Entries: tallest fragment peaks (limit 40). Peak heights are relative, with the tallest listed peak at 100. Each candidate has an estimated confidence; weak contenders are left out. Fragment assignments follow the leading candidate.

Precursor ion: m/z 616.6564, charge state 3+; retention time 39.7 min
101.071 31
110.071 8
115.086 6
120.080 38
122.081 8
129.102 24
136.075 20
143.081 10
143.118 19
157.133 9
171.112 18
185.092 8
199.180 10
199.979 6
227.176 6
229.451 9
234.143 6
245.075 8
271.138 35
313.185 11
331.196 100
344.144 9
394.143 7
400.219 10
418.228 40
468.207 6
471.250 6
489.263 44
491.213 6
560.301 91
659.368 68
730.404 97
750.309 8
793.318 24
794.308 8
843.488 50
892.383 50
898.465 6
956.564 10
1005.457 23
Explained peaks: 234.143 -> y2 | 331.196 -> y3 | 418.228 -> y4 | 489.263 -> y5 | 560.301 -> y6 | 659.368 -> y7 | 730.404 -> y8 | 843.488 -> y9 | 956.564 -> y10 | 143.081 -> b2 | 271.138 -> b3 | 793.318 -> b7 | 892.383 -> b8 | 1005.457 -> b9 | 129.102 -> y1-H2O | 313.185 -> y3-H2O | 400.219 -> y4-H2O | 471.250 -> y5-H2O | 115.086 -> a2 | 143.118 -> int AV-CO | 171.112 -> int AV | 185.092 -> int SP | 199.180 -> int II-CO | 227.176 -> int II | 245.075 -> int DE | 344.144 -> int DEV | 394.143 -> int MFD | 491.213 -> int FDEV | 101.071 -> imm. Q | 120.080 -> imm. F
Possible peptides:
  AAQMFDEVIIAVAASPSK, 99%
Mass error: -1.4 ppm | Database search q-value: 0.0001 | Protein match: Phosphopantetheine adenylyltransferase (coaD, Q9KVC4) | Position in protein: 29-46 | Residues whose order the peaks leave open: M4-E7, S17-K18

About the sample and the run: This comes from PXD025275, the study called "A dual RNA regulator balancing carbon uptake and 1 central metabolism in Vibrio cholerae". Source organism: Vibrio cholerae O1 biovar El Tor str. N16961. Experimental condition: material: cell lysate immunoprecipitate; genotype: wild type with SPA-tagged vcdP over-expression plasmid; treatment: anti-FLAG pull-down; medium: LB; time: mid-log phase. The proteins underwent trypsin digestion. Fragmentation by HCD; spectra measured on Q Exactive Plus.